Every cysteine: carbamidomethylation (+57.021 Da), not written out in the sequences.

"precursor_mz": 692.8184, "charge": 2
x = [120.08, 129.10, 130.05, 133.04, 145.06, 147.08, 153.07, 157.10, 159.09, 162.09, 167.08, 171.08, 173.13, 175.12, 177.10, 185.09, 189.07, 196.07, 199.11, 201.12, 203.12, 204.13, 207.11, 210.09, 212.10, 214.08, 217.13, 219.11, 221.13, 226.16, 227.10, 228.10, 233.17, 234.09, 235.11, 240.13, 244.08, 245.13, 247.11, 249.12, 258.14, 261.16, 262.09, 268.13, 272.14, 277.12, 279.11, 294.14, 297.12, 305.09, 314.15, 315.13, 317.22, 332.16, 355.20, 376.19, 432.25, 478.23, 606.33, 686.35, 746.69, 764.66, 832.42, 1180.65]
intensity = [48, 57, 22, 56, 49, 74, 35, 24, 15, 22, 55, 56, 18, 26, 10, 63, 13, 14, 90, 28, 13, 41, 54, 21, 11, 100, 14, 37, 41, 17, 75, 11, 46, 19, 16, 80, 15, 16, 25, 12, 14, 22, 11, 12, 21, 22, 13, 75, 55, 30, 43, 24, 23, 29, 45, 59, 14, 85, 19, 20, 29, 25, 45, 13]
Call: SGCTFPEKPSFQ, 99%
Molecular formula: C61H89N15O20S
Mass error: +6.7 ppm
Bonds covered: 7 of 11
Protein match: Adenosine kinase (MGAL_10B025993, A0A8B6EPD4)
Location: 357-368
Neutral mass: 1383.622 Da
Stretches of unproven order: S1-G2, T4-F5, P6-E7, P9-S10
Annotated peaks:
120.08	immonium F
130.05	y1-NH3
133.04	immonium C(cam)
145.06	b2
147.08	y1
277.12	y2-NH3
294.14	y2
305.09	b3
314.15	internal PSF-H2O
332.16	internal PSF
355.20	internal PEK
478.23	y4
606.33	y5
686.35	internal PEKPSF
832.42	y7

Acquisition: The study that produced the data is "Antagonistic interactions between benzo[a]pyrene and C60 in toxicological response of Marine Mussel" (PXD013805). The sample was taken from Mytilus galloprovincialis. Sample conditions: material: digestive gland. The protease used was trypsin. Instrument of acquisition: LTQ Orbitrap Velos.